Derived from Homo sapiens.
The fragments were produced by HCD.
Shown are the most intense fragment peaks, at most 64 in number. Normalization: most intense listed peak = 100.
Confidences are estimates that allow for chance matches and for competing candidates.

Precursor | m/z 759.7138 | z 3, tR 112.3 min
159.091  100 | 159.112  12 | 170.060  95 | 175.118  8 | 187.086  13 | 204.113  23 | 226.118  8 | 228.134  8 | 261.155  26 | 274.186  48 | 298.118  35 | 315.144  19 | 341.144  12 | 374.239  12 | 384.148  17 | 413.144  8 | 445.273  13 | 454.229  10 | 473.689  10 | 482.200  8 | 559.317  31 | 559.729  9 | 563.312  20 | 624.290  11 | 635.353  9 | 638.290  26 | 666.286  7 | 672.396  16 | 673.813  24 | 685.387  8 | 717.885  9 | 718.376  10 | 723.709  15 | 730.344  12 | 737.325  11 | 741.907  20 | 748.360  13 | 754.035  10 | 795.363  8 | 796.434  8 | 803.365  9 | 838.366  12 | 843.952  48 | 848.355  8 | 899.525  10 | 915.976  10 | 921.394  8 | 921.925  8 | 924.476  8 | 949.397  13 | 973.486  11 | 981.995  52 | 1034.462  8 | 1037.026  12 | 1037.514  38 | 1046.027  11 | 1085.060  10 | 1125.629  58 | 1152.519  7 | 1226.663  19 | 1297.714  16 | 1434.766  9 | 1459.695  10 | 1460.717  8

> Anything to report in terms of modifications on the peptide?
Negative.

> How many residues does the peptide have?
Residues: 20.

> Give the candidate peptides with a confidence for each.
  WQDQEGVHATPENLINALNK (confidence 99%)

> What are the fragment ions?
159.09 → imm. W
1125.63 → y_10
982.00 → y_18++
1037.51 → y_19-NH3++
298.12 → b_2-NH3
559.32 → y_5
261.16 → y_2
563.31 → y_10++
315.14 → b_2
1226.66 → y_11
1297.71 → y_12
672.40 → y_6
445.27 → y_4
1037.03 → y_19-H2O++
341.14 → internal-PEN
374.24 → y_3
973.49 → y_18-NH3++
1046.03 → y_19++
899.53 → y_8
915.98 → y_17-NH3++
454.23 → internal-PENL
754.04 → prec-NH3+++
717.89 → y_13++
803.37 → b_14++
1434.77 → y_13
924.48 → y_17++
413.14 → b_3-NH3
482.20 → b_8-NH3++
228.13 → internal-NL
1152.52 → b_10

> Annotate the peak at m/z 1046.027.
mz=1046.027; ion=y_19++; description=the last 19 residues (QDQEGVHATPENLINALNK), charge 2+